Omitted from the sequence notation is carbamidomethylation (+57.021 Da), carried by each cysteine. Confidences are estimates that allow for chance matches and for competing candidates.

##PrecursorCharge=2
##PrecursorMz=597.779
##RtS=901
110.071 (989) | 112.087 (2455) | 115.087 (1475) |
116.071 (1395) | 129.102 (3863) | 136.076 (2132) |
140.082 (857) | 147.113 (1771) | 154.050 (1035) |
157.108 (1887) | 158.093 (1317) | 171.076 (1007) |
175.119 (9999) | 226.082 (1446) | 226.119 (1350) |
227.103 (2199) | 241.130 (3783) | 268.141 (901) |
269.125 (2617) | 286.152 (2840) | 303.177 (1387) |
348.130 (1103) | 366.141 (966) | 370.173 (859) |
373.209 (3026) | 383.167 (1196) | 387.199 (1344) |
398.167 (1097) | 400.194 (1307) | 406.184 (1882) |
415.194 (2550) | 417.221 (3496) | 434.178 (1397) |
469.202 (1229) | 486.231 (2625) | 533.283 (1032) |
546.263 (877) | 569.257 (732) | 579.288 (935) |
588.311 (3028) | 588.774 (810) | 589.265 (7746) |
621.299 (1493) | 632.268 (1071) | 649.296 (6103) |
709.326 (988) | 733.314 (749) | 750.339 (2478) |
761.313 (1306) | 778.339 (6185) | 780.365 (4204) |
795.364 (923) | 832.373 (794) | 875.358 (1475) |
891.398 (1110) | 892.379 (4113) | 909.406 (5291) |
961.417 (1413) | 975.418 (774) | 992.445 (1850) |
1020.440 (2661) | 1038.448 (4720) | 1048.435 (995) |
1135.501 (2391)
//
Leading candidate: REEAYENQR (prob. 99%)
Modifications: none; Calculated mass: 1193.5425 Da; From protein: Tectonin beta-propeller repeat-containing protein 1 (TECPR1, Q7Z6L1); Protein positions: 68-76; Protein's organism: Homo sapiens; Precursor neutral mass: 1193.543 Da
Peak assignments: {"y(1)+": 175.119, "y(2)+": 303.177, "y(3)+": 417.221, "y(4)+": 546.263, "y(5)+": 709.326, "y(6)+": 780.365, "y(7)+": 909.406, "y(8)+": 1038.448, "b(2)+": 286.152, "b(3)+": 415.194, "b(4)+": 486.231, "b(5)+": 649.296, "b(6)+": 778.339, "b(7)+": 892.379, "b(8)+": 1020.440, "y(1)-H2O+": 157.108, "y(1)-NH3+": 158.093, "y(3)-NH3+": 400.194, "y(7)-H2O+": 891.398, "b(2)-H2O+": 268.141, "b(2)-NH3+": 269.125, "b(3)-NH3+": 398.167, "b(4)-NH3+": 469.202, "b(5)-NH3+": 632.268, "b(6)-NH3+": 761.313, "b(7)-NH3+": 875.358, "a(3)+": 387.199, "a(5)+": 621.299, "a(6)+": 750.339, "a(8)+": 992.445, "parent-H2O++": 588.774, "parent-NH3++": 589.265, "imm R-NH3": 112.087, "imm Y": 136.076}

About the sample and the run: The sample derives from Homo sapiens. Sample details: clinical group: histologically normal; time: adult; material: frontal cortex; extract: SDS-PAGE gel protein fractionation; method: gel fractionation, LTQ Orbitrap Elite; fraction: 06. The protease used was trypsin. Fragmentation method: HCD.